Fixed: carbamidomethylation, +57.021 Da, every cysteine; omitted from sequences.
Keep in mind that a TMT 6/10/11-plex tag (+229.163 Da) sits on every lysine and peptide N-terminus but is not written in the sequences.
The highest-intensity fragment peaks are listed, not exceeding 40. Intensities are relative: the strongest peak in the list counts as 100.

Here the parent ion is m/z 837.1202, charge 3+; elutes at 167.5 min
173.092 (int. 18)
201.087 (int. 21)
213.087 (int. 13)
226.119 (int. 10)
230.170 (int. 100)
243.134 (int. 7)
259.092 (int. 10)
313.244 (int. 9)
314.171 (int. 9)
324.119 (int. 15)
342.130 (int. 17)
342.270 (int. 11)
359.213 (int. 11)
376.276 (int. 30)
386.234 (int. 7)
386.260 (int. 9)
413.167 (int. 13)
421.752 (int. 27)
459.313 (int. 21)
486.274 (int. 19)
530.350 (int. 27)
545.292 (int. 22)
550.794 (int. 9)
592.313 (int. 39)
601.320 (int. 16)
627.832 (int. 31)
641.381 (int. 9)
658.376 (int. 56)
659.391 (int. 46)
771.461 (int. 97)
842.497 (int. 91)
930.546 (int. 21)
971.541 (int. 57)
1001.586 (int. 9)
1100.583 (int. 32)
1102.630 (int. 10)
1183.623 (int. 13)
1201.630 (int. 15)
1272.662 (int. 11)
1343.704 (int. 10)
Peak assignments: y1 +K = 376.28; b1 +E = 359.21; b2 +W = 545.29; b3 +L = 658.38; b4 +L = 771.46; b5 +A = 842.50; b6 +E = 971.54; b7 +E = 1100.58; b8 +T = 1201.63; b9 +A = 1272.66; b10 +A = 1343.70; y2-CH4SO = 459.31; y3-CH4SO = 530.35; y4-CH4SO = 659.39; y7-CH4SO = 930.55; y8-CH4SO = 1001.59; y9-CH4SO = 1102.63; b8-H2O = 1183.62; internal TA = 173.09; internal AE = 201.09; internal IE = 243.13; internal EE = 259.09; internal LAE = 314.17; cleaved tag = 230.17
Likeliest peptide: EWLLAEETAATASAIEAM(+15.99)K - fairly high
Mods: oxidation on M18
Formula: C105[13C]8H183N23[15N]2O36S
Precursor error: +8.0 ppm
Explained intensity: 74%
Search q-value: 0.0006
Protein match: TRIO and F-actin-binding protein (TRIOBP, Q9H2D6)
Protein's organism: Homo sapiens
Order taken from the database: T11-M18

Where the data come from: The sample was prepared from Homo sapiens. Recorded for this sample: material: lung tissue; clinical group: never-smoker lung adenocarcinoma without EGFR or ALK alteration; extract: tryptic peptides, high-pH reversed-phase fraction, global proteome; fraction: 15. Digest: trypsin. Fragmentation by HCD; spectra measured on Q Exactive.